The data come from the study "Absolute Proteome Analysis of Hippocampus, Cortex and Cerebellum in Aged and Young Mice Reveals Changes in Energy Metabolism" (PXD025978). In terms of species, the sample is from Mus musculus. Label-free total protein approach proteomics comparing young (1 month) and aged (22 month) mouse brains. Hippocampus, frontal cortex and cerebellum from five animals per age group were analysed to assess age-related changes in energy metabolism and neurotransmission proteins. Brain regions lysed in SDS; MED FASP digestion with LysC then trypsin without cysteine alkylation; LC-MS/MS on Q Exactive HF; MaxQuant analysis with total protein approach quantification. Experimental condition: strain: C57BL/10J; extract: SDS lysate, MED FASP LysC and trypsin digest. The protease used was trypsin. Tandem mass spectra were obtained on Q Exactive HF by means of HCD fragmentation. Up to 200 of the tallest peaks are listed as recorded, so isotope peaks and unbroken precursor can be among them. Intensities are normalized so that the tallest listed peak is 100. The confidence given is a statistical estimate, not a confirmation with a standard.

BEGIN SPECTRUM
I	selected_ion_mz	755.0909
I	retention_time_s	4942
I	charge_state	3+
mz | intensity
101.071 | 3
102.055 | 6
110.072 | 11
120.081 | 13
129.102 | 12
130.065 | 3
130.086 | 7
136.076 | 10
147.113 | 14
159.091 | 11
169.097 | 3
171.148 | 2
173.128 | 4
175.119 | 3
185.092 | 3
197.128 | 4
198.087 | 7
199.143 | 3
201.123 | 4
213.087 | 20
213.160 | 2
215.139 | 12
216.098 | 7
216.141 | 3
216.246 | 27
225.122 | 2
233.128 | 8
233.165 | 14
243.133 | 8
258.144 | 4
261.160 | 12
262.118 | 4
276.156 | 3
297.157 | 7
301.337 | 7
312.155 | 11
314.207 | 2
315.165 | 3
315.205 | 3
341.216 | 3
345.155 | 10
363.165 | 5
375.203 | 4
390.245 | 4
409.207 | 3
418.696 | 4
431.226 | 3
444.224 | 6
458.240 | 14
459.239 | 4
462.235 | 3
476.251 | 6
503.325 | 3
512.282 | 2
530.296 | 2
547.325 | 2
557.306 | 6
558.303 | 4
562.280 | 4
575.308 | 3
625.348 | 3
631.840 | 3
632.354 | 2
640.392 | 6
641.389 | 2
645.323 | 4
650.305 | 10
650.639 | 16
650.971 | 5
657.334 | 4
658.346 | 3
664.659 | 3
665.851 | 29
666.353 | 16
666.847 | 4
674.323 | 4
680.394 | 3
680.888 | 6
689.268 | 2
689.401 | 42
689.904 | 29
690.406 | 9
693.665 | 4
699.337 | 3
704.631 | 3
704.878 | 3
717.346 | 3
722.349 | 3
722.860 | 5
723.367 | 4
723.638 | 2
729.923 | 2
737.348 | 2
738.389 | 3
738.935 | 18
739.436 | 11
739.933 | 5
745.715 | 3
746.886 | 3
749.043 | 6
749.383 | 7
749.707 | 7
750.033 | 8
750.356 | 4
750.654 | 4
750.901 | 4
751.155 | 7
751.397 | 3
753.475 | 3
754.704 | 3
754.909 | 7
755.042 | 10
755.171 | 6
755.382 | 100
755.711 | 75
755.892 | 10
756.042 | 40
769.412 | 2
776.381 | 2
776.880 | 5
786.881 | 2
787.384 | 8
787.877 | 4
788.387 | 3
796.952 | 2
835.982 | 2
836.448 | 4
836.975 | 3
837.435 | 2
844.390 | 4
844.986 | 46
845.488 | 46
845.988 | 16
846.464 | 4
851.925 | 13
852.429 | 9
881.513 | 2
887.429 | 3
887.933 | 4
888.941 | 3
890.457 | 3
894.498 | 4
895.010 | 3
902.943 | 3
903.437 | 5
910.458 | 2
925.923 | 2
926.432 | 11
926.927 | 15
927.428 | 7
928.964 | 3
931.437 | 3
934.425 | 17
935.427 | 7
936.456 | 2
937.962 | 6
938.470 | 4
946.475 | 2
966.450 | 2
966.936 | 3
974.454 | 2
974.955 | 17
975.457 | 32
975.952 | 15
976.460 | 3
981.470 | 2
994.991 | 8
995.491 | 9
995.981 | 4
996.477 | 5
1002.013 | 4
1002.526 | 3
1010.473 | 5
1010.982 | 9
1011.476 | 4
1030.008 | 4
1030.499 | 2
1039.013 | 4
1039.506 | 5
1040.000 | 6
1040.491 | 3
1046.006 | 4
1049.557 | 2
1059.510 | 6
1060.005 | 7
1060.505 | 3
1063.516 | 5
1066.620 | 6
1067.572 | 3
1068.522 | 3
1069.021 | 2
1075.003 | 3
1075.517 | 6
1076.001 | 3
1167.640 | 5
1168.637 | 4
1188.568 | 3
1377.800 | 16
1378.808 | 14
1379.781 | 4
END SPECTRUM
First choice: IFNTVPDVPLTNAQLHLSRK
Conf.: 99%
Modified residues: none
Monoisotopic mass: 2262.2485 Da
Error: +1.1 ppm
Explained intensity: 32%
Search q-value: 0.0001
Precursor neutral mass: 2262.251 Da
Fragment annotation:
ion	m/z
y1	147.113
y3	390.245
y4	503.325
y5	640.392
y6	753.475
y9	1066.620
y10	1167.640
y12	1377.800
y12^2	689.401
y13^2	738.935
y15^2	844.986
y16^2	894.498
b2	261.160
b3	375.203
b4	476.251
b5	575.308
b7	787.384
y1-H2O	129.102
y1-NH3	130.086
y11-NH3^2	632.354
y12-H2O^2	680.394
y12-NH3^2	680.888
y13-H2O^2	729.923
y15-H2O^2	835.982
y15-NH3^2	836.448
b4-H2O	458.240
b5-H2O	557.306
a2	233.165
a5	547.325
int. NTV-H2O	297.157
int. VPD	312.155
int. NTV	315.165
int. FNT-H2O	345.155
int. FNT	363.165
int. PDVP	409.207
int. FNTV	462.235
Imm-Q	101.071
Imm-H	110.072
Imm-F	120.081
b4-H2O 13C	459.239
y12^2 13C	689.904
y12^2 13C2	690.406
y13^2 13C	739.436
y13^2 13C2	739.933
b7 13C	788.387
y15^2 13C	845.488
y15^2 13C2	845.988
y10 13C	1168.637
y12 13C	1378.808